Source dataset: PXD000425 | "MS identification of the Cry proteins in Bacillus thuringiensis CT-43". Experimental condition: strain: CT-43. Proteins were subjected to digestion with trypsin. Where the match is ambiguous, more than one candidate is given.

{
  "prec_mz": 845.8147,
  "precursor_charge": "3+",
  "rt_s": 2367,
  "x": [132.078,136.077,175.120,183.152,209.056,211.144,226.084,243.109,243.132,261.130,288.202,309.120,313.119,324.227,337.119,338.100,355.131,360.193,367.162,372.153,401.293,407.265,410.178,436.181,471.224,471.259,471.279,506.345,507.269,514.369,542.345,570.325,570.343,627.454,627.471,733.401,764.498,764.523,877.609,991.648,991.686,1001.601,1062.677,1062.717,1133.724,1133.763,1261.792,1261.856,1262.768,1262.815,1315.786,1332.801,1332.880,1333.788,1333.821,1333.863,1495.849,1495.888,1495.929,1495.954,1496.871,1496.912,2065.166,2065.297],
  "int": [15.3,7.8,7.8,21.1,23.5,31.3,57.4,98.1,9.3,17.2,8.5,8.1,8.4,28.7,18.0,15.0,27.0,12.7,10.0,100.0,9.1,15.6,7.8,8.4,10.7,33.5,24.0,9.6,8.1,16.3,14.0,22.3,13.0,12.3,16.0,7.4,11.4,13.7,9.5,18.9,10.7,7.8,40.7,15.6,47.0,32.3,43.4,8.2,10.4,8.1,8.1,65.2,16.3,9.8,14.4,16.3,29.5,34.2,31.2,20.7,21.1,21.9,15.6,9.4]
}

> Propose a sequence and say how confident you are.
NQEVPLLM(ox)VYAQAANLHLLLLR, probability 0.98

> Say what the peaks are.
imm. Y	136.08
y1	175.12
int(PL-CO)	183.15
int(PL)	211.14
b2-NH3	226.08
b2	243.11
int(LM(ox))	261.13
y2	288.20
int(PLL)	324.23
b3-NH3	355.13
b3	372.15
y3	401.29
int(M(ox)VY)	410.18
b4	471.22
y4	514.37
y5	627.45
int(PLLM(ox)VY)	733.40
y6	764.52
y7	877.61
y8	991.65
y9	1062.68
y10	1133.72
y11	1261.79
y12-NH3	1315.79
y12	1332.80
y13	1495.89
y18	2065.17